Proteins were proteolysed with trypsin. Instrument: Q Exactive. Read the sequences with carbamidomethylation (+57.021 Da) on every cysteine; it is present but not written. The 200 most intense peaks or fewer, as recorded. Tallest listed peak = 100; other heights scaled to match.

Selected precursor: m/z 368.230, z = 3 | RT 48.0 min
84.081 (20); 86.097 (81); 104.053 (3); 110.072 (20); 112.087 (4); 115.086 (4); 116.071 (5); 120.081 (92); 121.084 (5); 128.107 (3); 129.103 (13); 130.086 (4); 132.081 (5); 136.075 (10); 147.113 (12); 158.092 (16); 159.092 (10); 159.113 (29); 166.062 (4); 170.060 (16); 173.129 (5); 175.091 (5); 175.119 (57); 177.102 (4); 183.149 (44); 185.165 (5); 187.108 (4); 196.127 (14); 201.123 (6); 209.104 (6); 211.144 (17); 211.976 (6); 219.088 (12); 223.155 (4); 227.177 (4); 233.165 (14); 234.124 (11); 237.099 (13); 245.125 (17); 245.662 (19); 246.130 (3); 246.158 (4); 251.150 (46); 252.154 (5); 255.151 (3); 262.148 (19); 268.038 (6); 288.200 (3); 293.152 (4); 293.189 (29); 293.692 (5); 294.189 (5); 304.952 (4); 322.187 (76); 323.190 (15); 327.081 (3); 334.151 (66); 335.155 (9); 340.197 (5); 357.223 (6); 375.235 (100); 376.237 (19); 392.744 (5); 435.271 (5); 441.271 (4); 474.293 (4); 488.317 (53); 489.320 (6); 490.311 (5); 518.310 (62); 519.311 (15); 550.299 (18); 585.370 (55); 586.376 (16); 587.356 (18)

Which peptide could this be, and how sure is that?
1) LHAPVPILSR (0.99)

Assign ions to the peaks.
[(175.119, "y1 +R"), (262.148, "y2 +S"), (375.235, "y3 +L"), (488.317, "y4 +I"), (585.370, "y5 +P"), (293.189, "y5^2"), (251.150, "b2 +LH"), (322.187, "b3 +A"), (518.310, "b5 +PV"), (158.092, "y1-NH3"), (245.125, "y2-NH3"), (357.223, "y3-H2O"), (223.155, "a2"), (490.311, "a5"), (173.129, "internal LS-CO"), (183.149, "internal PI-CO"), (201.123, "internal LS"), (209.104, "internal HA"), (211.144, "internal PI"), (227.177, "internal IL"), (86.097, "immonium L/I"), (110.072, "immonium H"), (112.087, "immonium R-NH3"), (246.130, "y2-NH3 isotope"), (252.154, "b2 isotope"), (293.692, "y5^2 isotope"), (323.190, "b3 isotope"), (376.237, "y3 isotope"), (489.320, "y4 isotope"), (519.311, "b5 isotope"), (586.376, "y5 isotope")]

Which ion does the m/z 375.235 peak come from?
At m/z 375.235: y3, corresponding to the last 3 residues (LSR), charge 1+.